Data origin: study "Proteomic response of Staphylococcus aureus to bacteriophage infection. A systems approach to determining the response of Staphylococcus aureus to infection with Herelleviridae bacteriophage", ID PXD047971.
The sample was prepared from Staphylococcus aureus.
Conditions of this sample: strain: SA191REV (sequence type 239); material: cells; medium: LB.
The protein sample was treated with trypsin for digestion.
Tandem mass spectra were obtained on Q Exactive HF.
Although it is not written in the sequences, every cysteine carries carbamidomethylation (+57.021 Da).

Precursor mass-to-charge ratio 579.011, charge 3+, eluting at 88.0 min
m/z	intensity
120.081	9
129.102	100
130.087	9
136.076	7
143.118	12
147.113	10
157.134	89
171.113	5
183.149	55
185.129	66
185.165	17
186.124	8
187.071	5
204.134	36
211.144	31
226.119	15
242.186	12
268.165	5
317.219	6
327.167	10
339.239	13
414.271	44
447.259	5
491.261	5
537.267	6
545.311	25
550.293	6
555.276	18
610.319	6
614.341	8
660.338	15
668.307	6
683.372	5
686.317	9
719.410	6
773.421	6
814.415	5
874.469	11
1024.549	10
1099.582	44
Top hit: ALLPLKPQTIDMPIGK
Estimated probability: 0.99
PTMs: none
Molecular formula: C80H139N19O21S
Calculated monoisotopic mass: 1734.0114 Da
Explained intensity: 89%
Backbone bonds with an ion: 12 of 15
Precursor neutral mass: 1734.011 Da
Assignments: 129.102 is y1-H2O, 130.087 is y1-NH3, 143.118 is int(IG-CO), 147.113 is y1, 157.134 is a2, 171.113 is int(IG), 183.149 is int(LP-CO), 185.129 is b2, 186.124 is y2-H2O, 204.134 is y2, 211.144 is int(LP), 226.119 is int(PQ), 242.186 is int(LK), 268.165 is int(PIG), 317.219 is y3, 327.167 is int(PQT), 339.239 is int(PLK), 414.271 is y4, 545.311 is y5, 550.293 is y10^2, 555.276 is int(PQTID), 614.341 is y11^2, 660.338 is y6, 686.317 is int(PQTIDM), 719.410 is y13^2, 773.421 is y7, 874.469 is y8, 1099.582 is y10